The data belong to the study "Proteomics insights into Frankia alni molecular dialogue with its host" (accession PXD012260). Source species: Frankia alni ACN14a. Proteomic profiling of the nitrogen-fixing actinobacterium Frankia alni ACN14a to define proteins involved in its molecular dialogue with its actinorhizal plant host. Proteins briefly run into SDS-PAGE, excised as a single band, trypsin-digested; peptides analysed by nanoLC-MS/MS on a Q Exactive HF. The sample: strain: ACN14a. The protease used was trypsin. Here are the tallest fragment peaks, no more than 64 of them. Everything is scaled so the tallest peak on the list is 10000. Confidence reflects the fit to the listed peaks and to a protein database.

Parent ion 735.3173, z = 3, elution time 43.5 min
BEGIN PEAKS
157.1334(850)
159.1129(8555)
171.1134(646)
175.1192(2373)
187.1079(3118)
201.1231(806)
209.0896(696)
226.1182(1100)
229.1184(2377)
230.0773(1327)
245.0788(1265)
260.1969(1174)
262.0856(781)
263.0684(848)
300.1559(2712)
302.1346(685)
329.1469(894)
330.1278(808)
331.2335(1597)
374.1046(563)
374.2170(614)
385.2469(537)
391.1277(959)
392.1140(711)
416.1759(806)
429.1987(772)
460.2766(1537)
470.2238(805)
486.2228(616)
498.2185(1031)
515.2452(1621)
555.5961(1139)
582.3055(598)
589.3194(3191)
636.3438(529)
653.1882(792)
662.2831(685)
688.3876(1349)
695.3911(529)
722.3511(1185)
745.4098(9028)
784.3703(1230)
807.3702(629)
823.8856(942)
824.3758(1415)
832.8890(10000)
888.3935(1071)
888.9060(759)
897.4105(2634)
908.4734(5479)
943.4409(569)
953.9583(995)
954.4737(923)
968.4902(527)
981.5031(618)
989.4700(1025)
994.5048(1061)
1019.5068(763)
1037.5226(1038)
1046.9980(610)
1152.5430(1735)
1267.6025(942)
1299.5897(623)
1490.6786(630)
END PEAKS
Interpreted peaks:
- 159.11: a2
- 187.11: b2
- 201.12: int VE-CO
- 229.12: int VE
- 230.08: int DN
- 245.08: int DE
- 260.20: y2
- 262.09: int M[Oxidation]N
- 263.07: int M[Oxidation]D
- 302.13: b3
- 329.15: int VDN
- 330.13: int EEA
- 331.23: y3
- 374.10: int EM[Oxidation]D-H2O
- 391.13: int M[Oxidation]NE
- 392.11: int EM[Oxidation]D
- 416.18: b4
- 429.20: int VEEA
- 460.28: y4
- 498.22: b5-NH3
- 515.25: b5
- 589.32: y5
- 662.28: b6
- 688.39: y6
- 745.41: y7
- 908.47: y8
- 1019.51: y9-H2O
- 1037.52: y9
- 1152.54: y10
Top hit: SVDNVM[Oxidation]NEM[Oxidation]DEYGVEEALK, very strong, 99%
Modified residues: oxidation on M6 and oxidation on M9; Chemical formula: C90H142N22O38S2; Monoisotopic mass: 2202.9297 Da; Matched intensity: 56%; Backbone bonds with an ion: 14 of 18; Protein match: Electron transfer flavoprotein subunit beta (fixA, Q0RDG6); Residues whose order the peaks leave open: S1-V2, N7-M9, L18-K19